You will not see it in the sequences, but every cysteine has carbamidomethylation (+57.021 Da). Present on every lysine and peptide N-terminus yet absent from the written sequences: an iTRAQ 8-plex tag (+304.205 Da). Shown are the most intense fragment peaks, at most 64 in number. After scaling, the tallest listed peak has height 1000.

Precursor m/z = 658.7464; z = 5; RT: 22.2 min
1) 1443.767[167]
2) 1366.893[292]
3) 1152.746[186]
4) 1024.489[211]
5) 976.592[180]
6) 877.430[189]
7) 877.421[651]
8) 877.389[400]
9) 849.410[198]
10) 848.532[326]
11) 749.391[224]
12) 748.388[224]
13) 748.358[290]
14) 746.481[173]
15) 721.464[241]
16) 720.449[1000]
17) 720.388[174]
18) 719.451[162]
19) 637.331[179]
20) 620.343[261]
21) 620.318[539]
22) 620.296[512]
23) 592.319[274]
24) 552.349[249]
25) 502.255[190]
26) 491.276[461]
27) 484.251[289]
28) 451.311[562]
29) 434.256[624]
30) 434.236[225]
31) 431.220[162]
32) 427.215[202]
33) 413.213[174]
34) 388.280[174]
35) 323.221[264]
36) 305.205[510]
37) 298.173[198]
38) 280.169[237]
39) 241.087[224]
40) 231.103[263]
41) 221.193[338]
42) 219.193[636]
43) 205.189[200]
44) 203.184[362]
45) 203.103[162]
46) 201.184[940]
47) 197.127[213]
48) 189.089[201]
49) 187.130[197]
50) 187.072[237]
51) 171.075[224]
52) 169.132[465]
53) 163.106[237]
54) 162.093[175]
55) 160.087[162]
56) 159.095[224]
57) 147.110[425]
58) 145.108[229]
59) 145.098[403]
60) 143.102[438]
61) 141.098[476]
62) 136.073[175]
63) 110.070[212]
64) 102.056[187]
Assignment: EGEQEFSTADPVTEVTIKPATK
Certainty: secure
Also possible: none close
Modified residues: only the fixed ones; Formula: C124[13C]21H237N34[15N]3O48; Calculated mass: 3288.7857 Da; Precursor error: -27.4 ppm; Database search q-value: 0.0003; Measured neutral mass: 3288.696 Da
Labelled peaks: immonium E (102.056) | b1 (434.256) | y1 (451.311) | b2 (491.276) | a3 (592.319) | b3 (620.318) | a4 (720.388) | y4 (720.449) | b4 (748.388) | y10 2+ (848.532) | b5 (877.421) | b6 (1024.489) | y5 (1152.746) | y7 (1366.893)

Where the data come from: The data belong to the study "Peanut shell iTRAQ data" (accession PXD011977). The specimen is from Arachis hypogaea. Recorded for this sample: run type: fraction series; material: shell; extract: high-pH reversed-phase peptide fraction; itraq channels: mixed treatment conditions. Cleaved with trypsin. Instrument for these spectra: TripleTOF 5600.